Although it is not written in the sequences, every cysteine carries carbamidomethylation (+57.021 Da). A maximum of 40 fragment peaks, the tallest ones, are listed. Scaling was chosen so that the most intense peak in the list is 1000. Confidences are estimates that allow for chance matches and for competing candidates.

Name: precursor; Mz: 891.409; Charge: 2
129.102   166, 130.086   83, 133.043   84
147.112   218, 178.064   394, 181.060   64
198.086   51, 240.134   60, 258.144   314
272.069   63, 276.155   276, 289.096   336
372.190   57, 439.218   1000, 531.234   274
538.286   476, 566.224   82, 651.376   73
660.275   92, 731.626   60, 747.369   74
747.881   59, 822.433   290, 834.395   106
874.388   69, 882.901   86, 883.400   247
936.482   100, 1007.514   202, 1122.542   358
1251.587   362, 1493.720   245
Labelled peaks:
y1-H2O	129.10
y1-NH3	130.09
a1	133.04
y1	147.11
y2-H2O	258.14
b2-NH3	272.07
y2	276.16
b2	289.10
internal K[+114.0429]E	372.19
y3	439.22
b3	531.23
y4	538.29
b9^2	566.22
y5	651.38
b4	660.28
y12^2	747.37
y7	822.43
precursor-NH3^2	882.90
y8	936.48
y9	1007.51
y10	1122.54
y11	1251.59
y12	1493.72
Best candidate: CQK[+114.0429]EDANGNIVYEK - 99%
Molecular formula: C73H116N22O28S; Theoretical neutral mass: 1780.8050 Da; Intensity explained: 83%; Cleavages seen: 11 of 13; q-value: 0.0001; From protein: Transmembrane glycoprotein NMB (Gpnmb, Q99P91); Protein positions: 105-118; Taxon: Mus musculus; Residues the ladder does not order: C1-Q2, G8-N9

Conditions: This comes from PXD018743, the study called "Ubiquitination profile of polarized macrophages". Biological source: Mus musculus. Recorded for this sample: material: macrophages; treatment: vehicle (PBS); extract: K-ε-GG ubiquitin remnant peptide enrichment. The protease here was trypsin. Note that the data were acquired on Q Exactive with HCD fragmentation.